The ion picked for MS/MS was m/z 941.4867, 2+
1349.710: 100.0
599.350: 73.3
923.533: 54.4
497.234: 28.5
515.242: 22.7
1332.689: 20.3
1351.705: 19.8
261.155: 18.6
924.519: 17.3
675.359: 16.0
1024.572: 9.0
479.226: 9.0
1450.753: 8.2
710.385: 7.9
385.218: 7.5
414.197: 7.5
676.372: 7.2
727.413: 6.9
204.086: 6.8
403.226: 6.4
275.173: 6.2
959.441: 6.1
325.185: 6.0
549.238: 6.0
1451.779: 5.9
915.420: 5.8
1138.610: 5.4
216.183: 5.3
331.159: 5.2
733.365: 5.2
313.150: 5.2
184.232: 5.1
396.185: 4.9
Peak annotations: 275.17 y2 +QK; 403.23 y3 +Q; 599.35 y5 +PV; 727.41 y6 +Q; 923.53 y8 +PV; 1024.57 y9 +T; 1138.61 y10 +N; 1349.71 y12 +PN; 675.36 y12^2+; 1450.75 y13 +T; 959.44 b10; 385.22 y3-H2O; 710.39 y6-NH3; 1332.69 y12-NH3; 414.20 b5-H2O; 515.24 b6-H2O; 313.15 TPN internal; 325.19 PVQ internal; 331.16 TGTA internal
Proposed peptides:
1) TTGTATPNNTPVQPVQQK: confident
Modifications: none
Share of listed intensity explained: 72%
Precursor neutral mass: 1880.959 Da
Residues whose order the peaks leave open: T1-A5, P7-N8, P11-V12, P14-V15, Q17-K18

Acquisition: Taxonomy: Nasonia vitripennis. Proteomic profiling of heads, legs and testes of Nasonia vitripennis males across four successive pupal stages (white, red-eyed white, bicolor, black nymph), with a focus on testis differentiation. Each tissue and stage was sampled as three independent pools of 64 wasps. Digestion: trypsin. The mass spectrometer was Q Exactive HF.